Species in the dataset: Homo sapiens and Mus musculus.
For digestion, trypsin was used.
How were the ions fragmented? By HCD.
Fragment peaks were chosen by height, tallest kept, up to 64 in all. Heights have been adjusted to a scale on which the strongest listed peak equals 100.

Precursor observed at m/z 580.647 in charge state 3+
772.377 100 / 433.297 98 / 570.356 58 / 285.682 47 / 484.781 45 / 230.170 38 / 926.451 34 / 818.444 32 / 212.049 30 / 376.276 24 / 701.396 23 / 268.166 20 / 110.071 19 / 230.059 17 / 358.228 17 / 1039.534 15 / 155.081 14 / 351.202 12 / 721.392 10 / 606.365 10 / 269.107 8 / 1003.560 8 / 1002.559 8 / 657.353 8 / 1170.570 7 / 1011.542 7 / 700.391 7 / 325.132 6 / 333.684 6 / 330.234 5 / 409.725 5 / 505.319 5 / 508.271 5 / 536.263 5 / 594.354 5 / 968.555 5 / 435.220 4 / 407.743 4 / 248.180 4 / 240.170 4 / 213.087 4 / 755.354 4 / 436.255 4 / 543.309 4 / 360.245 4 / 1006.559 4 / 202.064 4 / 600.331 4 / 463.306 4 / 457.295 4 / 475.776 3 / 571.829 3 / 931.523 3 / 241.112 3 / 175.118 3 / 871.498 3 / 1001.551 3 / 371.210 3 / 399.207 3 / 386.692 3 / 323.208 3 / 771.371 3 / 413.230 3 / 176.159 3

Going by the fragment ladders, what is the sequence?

Precursor m/z 580.647 at 3+ works out to 1738.919 Da neutral mass.

y series, C-terminal residue first, counted from water plus a proton (19.018):
y1 376.276: +357.258 = K(+229.16)
y2 433.297: +57.021 = G
y3 570.356: +137.059 = H
y4 701.396: +131.040 = M
y6 871.498: +170.102 = a gap that could be A + V, or G + L/I
y7 968.555: +97.057 = P
What is left from the last y ion to MH+: 771.37 = a stretch of undetermined residues

The b series goes from the N-terminus, and its starting value is a proton (1.007):
b1 358.228: +357.221 = Q with the terminal +229.16
b3 543.309: +185.081 = a gap that could be A + N, or G + Q
b4 600.331: +57.022 = G
b5 657.353: +57.022 = G
b6 772.377: +115.024 = D
b8 926.451: +154.074 = a gap that could be G + P
b9 1039.534: +113.083 = L/I
b10 1170.570: +131.036 = M
The last b ion falls 551.35 short of MH+ minus water, which corresponds to a stretch of undetermined residues

The complement of y 871.498 lies 57.02 from b 926.451: G

These steps get as far as [+229.1629]-Q[gap 185.081]GGDPGLMHGK[+229.1629], leaving the gaps open. I and L are not distinguished.

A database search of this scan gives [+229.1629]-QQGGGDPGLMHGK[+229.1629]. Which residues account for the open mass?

The gap of 185.081 is QG, calculated 185.080.
Peptide mass: 1738.919 Da (calculated).

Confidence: confident
Annotated peaks:
* 110.071 = imm. H
* 155.081 = int(PG)
* 213.087 = int(DP)
* 230.170 = tag ion
* 241.112 = int(MH-CO)
* 268.166 = int(PGL)
* 269.107 = int(MH)
* 285.682 = y3++
* 330.234 = a1+
* 351.202 = y4++
* 358.228 = b1+
* 376.276 = y1+
* 399.207 = int(PGLM)
* 407.743 = y5++
* 433.297 = y2+
* 436.255 = y6++
* 484.781 = y7++
* 536.263 = int(PGLMH)
* 543.309 = b3+
* 570.356 = y3+
* 600.331 = b4+
* 657.353 = b5+
* 701.396 = y4+
* 755.354 = b6-NH3+
* 772.377 = b6+
* 871.498 = y6+
* 926.451 = b8+
* 968.555 = y7+
* 1011.542 = a9+
* 1039.534 = b9+
* 1170.570 = b10+